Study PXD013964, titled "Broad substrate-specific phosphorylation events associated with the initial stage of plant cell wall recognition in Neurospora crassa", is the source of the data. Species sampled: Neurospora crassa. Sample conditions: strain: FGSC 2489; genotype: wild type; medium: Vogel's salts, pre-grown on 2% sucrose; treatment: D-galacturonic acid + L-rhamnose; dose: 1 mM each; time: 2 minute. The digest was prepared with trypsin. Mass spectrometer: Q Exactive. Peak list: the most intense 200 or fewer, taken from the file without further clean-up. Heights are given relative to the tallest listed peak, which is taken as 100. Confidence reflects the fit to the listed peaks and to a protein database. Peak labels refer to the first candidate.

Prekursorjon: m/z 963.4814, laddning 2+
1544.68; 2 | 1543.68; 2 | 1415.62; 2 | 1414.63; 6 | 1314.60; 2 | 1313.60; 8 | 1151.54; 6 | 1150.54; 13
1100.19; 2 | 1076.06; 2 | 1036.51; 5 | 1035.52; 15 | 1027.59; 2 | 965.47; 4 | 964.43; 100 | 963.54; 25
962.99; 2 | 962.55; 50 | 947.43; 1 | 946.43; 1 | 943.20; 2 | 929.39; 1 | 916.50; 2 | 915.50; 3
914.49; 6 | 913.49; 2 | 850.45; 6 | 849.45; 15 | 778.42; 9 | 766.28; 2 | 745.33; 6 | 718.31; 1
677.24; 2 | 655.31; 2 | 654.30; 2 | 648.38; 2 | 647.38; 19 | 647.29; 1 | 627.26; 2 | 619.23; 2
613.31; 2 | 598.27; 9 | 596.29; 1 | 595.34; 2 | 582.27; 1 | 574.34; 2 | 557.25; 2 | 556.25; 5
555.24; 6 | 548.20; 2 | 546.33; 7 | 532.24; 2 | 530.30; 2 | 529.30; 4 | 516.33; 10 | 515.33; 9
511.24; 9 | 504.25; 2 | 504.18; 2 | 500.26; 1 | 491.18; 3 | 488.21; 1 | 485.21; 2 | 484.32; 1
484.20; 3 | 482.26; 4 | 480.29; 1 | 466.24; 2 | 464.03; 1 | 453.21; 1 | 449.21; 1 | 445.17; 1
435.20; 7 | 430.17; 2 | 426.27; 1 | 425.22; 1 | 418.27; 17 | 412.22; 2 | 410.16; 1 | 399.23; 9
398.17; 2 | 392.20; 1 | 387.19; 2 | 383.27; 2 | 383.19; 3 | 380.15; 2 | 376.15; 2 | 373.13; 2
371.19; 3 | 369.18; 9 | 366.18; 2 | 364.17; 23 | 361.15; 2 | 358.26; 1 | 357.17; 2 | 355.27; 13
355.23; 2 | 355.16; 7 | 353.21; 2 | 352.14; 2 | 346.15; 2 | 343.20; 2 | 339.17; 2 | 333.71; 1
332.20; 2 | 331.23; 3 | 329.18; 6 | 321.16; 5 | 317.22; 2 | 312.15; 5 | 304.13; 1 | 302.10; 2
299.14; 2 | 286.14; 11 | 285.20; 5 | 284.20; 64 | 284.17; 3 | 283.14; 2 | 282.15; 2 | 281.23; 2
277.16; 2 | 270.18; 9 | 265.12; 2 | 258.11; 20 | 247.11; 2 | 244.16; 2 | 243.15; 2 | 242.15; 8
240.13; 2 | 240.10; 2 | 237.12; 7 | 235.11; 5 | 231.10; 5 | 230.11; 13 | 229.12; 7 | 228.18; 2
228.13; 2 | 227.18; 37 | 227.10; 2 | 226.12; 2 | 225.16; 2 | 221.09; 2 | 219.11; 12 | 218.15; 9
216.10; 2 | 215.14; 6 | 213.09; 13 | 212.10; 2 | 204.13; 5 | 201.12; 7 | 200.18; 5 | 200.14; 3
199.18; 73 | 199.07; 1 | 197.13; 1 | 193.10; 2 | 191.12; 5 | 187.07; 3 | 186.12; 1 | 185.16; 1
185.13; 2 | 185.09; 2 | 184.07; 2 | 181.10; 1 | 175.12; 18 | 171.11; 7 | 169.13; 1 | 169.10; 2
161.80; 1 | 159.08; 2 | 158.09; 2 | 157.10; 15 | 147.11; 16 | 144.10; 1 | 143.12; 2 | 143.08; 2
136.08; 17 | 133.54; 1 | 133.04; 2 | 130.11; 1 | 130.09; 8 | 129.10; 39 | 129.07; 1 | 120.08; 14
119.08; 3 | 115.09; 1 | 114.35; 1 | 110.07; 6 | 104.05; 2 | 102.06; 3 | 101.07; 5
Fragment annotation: 147.11 (y_1), 218.15 (y_2), 331.23 (y_3), 418.27 (y_4), 546.33 (y_5), 647.38 (y_6), 778.42 (y_7), 849.45 (y_8), 1035.52 (y_10), 1150.54 (y_11), 1313.60 (y_12), 1414.63 (y_13), 1543.68 (y_14), 227.18 (b_2), 284.20 (b_3), 383.27 (b_4), 129.10 (y_1-H2O), 130.09 (y_1-NH3), 200.14 (y_2-H2O), 201.12 (y_2-NH3), 529.30 (y_5-NH3), 595.34 (b_6-H2O), 199.18 (a_2), 355.27 (a_4), 143.12 (IG-CO internal), 157.10 (GV internal), 159.08 (DA-CO internal), 171.11 (IG internal), 185.13 (LA internal), 187.07 (DA internal), 212.10 (TQ-H2O internal), 213.09 (ET-H2O internal), 216.10 (QS internal), 229.12 (VE internal), 230.11 (TQ internal), 231.10 (ET internal), 237.12 (TY-CO internal), 247.11 (TY-H2O internal), 258.11 (ADA internal), 265.12 (TY internal), 270.18 (IGV internal), 286.14 (GVE internal), 302.10 (DAD internal), 304.13 (AMT internal), 329.18 (QSL internal), 373.13 (DADA internal), 380.15 (TYD internal), 387.19 (GVET internal), 399.23 (IGVE internal), 101.07 (immonium Q), 102.06 (immonium E), 104.05 (immonium M), 136.08 (immonium Y), 130.11 (y_1-H2O 13C), 200.18 (a_2 13C), 228.18 (b_2 13C), 285.20 (b_3 13C), 530.30 (y_5-NH3 13C), 648.38 (y_6 13C), 850.45 (y_8 13C), 1036.51 (y_10 13C), 1151.54 (y_11 13C), 1314.60 (y_12 13C), 1544.68 (y_14 13C)
Candidates:
* IIGVETYDADAMTQSLAK, high, 99%
Mods: none
Elemental formula: C83H136N20O30S
Matched intensity: 52%
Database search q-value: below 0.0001
Protein: Threonine dehydratase (NCU02450, V5IKK2)
Residues: 272-289
Observed mass: 1924.948 Da